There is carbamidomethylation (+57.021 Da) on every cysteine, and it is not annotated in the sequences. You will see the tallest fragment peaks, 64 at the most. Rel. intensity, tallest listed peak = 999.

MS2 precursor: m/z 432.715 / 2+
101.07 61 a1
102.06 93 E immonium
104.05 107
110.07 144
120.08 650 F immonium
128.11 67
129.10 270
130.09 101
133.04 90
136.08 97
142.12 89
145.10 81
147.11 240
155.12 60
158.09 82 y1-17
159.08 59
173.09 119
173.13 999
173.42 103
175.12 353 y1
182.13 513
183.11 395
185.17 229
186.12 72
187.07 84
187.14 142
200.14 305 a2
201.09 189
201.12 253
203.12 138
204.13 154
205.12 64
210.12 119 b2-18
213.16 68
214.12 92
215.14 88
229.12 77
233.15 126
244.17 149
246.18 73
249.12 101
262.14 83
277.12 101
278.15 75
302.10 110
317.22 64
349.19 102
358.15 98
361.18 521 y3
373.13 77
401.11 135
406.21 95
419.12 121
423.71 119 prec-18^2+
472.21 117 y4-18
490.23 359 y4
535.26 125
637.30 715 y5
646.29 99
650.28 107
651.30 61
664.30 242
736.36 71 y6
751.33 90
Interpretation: QVFEGER
Posterior probability: 0.99
Mods: none
Molecular formula: C37H57N11O13
Calculated mass: 863.4137 Da
Matched intensity: 32%
Observed mass: 863.415 Da
Termini: one end was not made by the enzyme
Order not shown by the fragments: G5-E6

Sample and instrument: Sample species: Arabidopsis thaliana. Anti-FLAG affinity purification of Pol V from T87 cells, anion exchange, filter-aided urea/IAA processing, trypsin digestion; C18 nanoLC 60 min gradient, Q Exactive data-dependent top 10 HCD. The sample: strain: T87 cell line; material: cultured cells; genotype: stably expressing 3xFLAG-10xHis-NRPE1 and GFP; extract: anti-FLAG affinity purified Pol V complex; medium: JPL3 medium. Proteolytic enzyme: trypsin. The spectra come from Q Exactive, and fragmentation was by HCD.